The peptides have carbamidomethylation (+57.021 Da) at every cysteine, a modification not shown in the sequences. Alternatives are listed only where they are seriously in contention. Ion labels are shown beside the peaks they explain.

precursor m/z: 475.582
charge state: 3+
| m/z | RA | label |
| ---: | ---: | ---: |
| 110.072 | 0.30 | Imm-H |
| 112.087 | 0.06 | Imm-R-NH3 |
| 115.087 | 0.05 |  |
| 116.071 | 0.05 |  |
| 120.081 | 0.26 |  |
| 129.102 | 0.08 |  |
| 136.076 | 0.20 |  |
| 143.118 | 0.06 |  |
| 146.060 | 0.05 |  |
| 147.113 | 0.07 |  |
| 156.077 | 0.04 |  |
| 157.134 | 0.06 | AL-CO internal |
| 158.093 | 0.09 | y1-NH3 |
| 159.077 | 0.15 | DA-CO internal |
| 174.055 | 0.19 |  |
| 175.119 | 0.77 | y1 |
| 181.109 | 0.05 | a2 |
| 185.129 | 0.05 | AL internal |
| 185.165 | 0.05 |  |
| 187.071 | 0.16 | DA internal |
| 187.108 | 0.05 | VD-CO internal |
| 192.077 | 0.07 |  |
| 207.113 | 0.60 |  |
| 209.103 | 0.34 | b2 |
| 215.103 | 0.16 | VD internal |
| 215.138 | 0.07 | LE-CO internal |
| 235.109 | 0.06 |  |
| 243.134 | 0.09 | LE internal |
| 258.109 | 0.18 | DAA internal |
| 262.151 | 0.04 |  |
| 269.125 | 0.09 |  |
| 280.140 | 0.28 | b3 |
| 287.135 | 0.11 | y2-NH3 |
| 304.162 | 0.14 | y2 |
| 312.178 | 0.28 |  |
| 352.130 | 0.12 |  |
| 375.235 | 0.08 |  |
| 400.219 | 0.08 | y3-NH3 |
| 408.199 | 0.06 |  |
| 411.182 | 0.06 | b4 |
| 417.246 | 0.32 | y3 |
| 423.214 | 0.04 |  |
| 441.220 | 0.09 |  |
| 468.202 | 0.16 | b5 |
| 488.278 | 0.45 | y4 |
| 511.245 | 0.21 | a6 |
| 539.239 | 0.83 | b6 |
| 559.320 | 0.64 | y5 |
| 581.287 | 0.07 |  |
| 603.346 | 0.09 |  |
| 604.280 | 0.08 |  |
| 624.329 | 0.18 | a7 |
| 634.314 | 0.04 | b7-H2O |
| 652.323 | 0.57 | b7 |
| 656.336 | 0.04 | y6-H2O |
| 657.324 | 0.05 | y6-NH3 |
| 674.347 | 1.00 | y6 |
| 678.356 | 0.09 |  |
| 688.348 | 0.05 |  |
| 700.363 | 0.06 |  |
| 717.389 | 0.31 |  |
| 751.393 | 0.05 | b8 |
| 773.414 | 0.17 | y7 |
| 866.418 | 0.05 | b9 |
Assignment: AHAMGALVDAALER (prob. 99%)
Modifications: none; Molecular formula: C60H101N19O19S; Matched intensity: 70%; Cleavages seen: 12 of 13; Observed mass: 1423.724 Da; Stretches of unproven order: A1-H2

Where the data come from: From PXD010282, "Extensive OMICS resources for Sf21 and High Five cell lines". Species listed for the study: Spodoptera frugiperda and Trichoplusia ni. Recorded for this sample: strain: Sf21; material: cells; extract: tryptic peptides, high pH reversed-phase prefractionated; method: MaxQuant Andromeda peak list, HCD FTMS. The digesting enzyme was trypsin. Multiply charged fragments may be listed at their singly charged m/z, since the data were charge-deconvoluted.